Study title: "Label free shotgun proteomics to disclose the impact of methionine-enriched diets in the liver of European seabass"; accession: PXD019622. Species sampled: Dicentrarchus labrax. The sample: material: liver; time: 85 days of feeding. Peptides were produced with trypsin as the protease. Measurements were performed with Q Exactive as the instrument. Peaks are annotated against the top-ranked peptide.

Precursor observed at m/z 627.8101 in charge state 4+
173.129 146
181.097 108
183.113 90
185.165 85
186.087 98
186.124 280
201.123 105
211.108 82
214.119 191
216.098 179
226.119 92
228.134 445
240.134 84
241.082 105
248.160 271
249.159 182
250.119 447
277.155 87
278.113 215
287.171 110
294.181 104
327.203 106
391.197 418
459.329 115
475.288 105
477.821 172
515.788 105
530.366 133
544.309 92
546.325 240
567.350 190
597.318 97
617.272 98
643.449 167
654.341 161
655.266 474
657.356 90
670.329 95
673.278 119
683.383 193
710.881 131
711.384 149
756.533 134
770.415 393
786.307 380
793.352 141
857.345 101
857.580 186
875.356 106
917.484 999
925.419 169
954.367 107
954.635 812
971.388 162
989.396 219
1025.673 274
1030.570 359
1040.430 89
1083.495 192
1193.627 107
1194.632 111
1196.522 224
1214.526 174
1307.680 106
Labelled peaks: 917.484 is y8 | 655.266 is b6-H2O | 391.197 is internal LNY | 770.415 is y7 | 786.307 is b7-H2O | 1030.570 is y9 | 248.160 is y2 | 546.325 is y5 | 989.396 is b9 | 683.383 is y6 | 971.388 is b9-H2O | 654.341 is y11++ | 711.384 is y12++ 13C | 710.881 is y12++ | 673.278 is b6 | 1194.632 is y10 13C | 1193.627 is y10 | 1307.680 is y11 | 875.356 is b8 | 327.203 is internal NVL | 475.288 is y4 | 515.788 is y9++ | 241.082 is b2-H2O | 857.345 is b8-H2O | 597.318 is y10++
Peptide: EENKGDMANVLNYIFSHAQVTK (confident, 99%)
Molecular formula: C109H170N30O36S
Calculated mass: 2507.2115 Da
Matched intensity: 46%
Bond coverage: 13 of 21
Protein: acetyl-CoA carboxylase (acaca, A0A8C4HG19)
Residues: 1053-1074
Order taken from the database: E1-D6, M7-A8, Q19-V20, T21-K22
Probable co-eluting peptide: SAGVAFHSYYMASIAPTLLAALKK, charge 4, m/z 628.34; its peaks: 216.098 is b3 | 459.329 is y4 | 530.366 is y5 | 643.449 is y6 | 670.329 is b7 | 756.533 is y7 | 857.580 is y8 | 954.635 is y9 | 1025.673 is y10 | 1083.495 is b10 | 1214.526 is b11